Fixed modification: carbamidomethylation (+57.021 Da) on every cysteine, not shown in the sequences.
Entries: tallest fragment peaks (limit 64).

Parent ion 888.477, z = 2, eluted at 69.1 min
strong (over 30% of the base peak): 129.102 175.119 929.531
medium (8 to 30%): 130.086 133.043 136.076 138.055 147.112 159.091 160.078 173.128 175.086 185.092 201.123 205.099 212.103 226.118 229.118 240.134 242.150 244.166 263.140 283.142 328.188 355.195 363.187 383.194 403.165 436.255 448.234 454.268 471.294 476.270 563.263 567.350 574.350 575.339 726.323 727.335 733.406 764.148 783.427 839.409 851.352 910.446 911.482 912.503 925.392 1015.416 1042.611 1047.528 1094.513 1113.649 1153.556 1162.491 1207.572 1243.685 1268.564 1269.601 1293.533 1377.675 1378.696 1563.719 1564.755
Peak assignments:
  147.112 y1 +K
  363.187 y3 +TD
  476.270 y4 +L
  575.339 y5 +V
  733.406 y7 +GT
  929.531 y9 +PV
  1042.611 y10 +L
  1113.649 y11 +A
  129.102 y1-H2O
  130.086 y1-NH3
  912.503 y9-NH3
  403.165 b4-H2O
  205.099 a2
  355.195 int PVGT
  454.268 int PVGTV
  567.350 int PVGTVL
Call: MTTSLEALPVGTVLTDK (99%)
PTMs: none; Formula: C77H134N18O27S; Precursor neutral mass: 1774.939 Da

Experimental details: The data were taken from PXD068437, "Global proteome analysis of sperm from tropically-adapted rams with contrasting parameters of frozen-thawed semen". Species: Ovis aries. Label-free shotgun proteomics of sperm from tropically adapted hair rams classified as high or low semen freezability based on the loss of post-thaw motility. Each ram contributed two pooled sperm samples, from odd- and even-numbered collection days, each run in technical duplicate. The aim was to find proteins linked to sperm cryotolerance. Peptides were produced with trypsin as the protease. Which instrument? Q Exactive Plus.